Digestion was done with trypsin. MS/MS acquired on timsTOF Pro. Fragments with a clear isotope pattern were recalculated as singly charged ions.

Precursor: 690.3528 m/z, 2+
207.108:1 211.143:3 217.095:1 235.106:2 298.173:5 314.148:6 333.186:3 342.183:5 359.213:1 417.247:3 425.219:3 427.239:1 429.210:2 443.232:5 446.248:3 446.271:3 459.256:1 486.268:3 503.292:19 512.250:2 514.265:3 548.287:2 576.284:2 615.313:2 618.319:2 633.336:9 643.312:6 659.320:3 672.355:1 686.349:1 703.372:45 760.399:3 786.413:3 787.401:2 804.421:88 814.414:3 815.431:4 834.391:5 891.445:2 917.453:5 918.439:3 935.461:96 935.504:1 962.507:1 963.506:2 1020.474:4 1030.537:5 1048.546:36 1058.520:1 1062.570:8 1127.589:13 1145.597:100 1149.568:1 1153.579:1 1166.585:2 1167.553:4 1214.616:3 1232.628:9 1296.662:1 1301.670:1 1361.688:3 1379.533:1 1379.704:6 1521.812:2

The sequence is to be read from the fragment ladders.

Precursor (2+) at m/z 690.3528: neutral mass 1378.691 Da.

y ladder (C-terminus first), start = water + proton (19.018):
y 333.186: +314.168 = a gap, perhaps K + W
y 446.271: +113.085 = L/I
y 503.292: +57.021 = G
y 703.372: +200.080 = a gap, perhaps A + E
y 804.421: +101.049 = T
y 935.461: +131.040 = M
y 1048.546: +113.085 = L/I
y 1145.597: +97.051 = P
y 1232.628: +87.031 = S
From the last y ion up to MH+: 147.07 = F

b series, read from the N-terminus, beginning at a proton (1.007):
b2 235.106: +234.099 = a gap, perhaps A + Y, or F + S, or H + P
b 576.284: +341.178 = unidentified residues

What the steps support is FSPLMT[200.080]GL[314.168]; they leave the rest open. I and L are not distinguished.

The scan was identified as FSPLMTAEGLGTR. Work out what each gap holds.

- AE: calculated 200.080, observed 200.080
- GTR: calculated 314.170, observed 314.168
Whole peptide: calculated 1378.691 Da, measured 1378.691.

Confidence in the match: 99%
Peak labels:
* 211.143 = internal PL
* 217.095 = b2-H2O
* 235.106 = b2
* 314.148 = b3-H2O
* 333.186 = y3
* 342.183 = internal PLM
* 443.232 = internal PLMT
* 446.271 = y4
* 486.268 = y5-NH3
* 503.292 = y5
* 514.265 = internal PLMTA
* 548.287 = a5
* 576.284 = b5
* 615.313 = y6-NH3
* 643.312 = internal PLMTAE
* 659.320 = b6-H2O
* 686.349 = y7-NH3
* 703.372 = y7
* 786.413 = y8-H2O
* 787.401 = y8-NH3
* 804.421 = y8
* 917.453 = y9-H2O
* 918.439 = y9-NH3
* 935.461 = y9
* 1030.537 = y10-H2O
* 1048.546 = y10
* 1127.589 = y11-H2O
* 1145.597 = y11
* 1214.616 = y12-H2O
* 1232.628 = y12
* 1379.704 = precursor